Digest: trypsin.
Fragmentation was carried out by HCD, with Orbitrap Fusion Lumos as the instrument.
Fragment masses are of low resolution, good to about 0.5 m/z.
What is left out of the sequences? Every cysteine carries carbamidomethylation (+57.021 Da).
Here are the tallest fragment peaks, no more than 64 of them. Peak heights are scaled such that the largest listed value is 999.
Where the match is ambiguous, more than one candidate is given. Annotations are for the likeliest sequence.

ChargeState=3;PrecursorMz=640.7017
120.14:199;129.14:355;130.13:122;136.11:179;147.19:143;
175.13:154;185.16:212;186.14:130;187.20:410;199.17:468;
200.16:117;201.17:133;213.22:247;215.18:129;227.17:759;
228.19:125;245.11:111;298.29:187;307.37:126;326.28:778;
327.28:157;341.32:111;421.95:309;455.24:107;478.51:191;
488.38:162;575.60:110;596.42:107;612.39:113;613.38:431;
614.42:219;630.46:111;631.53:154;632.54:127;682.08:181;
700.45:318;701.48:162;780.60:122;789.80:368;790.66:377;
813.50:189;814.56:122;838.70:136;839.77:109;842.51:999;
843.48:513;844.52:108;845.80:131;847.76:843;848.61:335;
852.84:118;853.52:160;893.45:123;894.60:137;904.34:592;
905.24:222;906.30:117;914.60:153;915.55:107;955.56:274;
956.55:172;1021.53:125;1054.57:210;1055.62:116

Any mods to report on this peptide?
No, nothing to report.

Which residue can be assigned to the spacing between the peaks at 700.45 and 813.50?
The peaks are 113.05 apart, matching leucine or isoleucine (L/I) with residue mass 113.08.

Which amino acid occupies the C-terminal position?
Arginine, written R.

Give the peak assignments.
[(847.76, "y15^2"), (227.17, "b2"), (904.34, "y16^2"), (199.17, "a2"), (613.38, "y5"), (789.80, "y14^2"), (700.45, "y6"), (614.42, "y5 isotope"), (813.50, "y7"), (701.48, "y6 isotope"), (175.13, "y1"), (914.60, "y8"), (893.45, "b8"), (814.56, "y7 isotope"), (612.39, "b5"), (596.42, "y5-17"), (915.55, "y8 isotope")]

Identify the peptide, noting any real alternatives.
* ILDNRPPSITLSPEVIR, 99%